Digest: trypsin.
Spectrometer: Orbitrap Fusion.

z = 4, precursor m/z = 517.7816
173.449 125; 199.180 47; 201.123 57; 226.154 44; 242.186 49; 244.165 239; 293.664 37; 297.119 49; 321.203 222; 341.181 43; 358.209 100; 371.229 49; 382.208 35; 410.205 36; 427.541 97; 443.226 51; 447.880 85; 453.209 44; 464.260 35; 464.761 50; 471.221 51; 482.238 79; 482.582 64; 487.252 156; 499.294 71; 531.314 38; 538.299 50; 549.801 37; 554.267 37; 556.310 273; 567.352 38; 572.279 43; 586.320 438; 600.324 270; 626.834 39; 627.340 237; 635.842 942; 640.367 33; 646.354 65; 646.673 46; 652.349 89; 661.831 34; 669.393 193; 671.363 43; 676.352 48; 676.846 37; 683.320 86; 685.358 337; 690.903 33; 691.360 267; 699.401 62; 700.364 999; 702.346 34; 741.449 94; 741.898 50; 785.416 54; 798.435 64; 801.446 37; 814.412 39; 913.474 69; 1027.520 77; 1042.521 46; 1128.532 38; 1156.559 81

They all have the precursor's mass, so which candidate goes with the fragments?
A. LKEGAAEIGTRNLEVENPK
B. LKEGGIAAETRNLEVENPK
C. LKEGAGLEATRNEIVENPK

C, sequence LKEGAGLEATRNEIVENPK.

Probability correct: 0.99
Explained peaks:
ion	m/z
y2-H2O	226.154
b2	242.186
y2	244.165
y5^2	293.664
y3-NH3	341.181
y3	358.209
b3	371.229
y4	487.252
b6-H2O	538.299
y9^2	549.801
b6	556.310
y5	586.320
y10^2	600.324
y11-H2O^2	626.834
y11^2	635.842
y18^3	652.349
b7	669.393
b13-H2O^2	676.352
b13-NH3^2	676.846
b13^2	685.358
y12-H2O^2	691.360
y6	699.401
y12^2	700.364
b14^2	741.898
y14^2	785.416
b8	798.435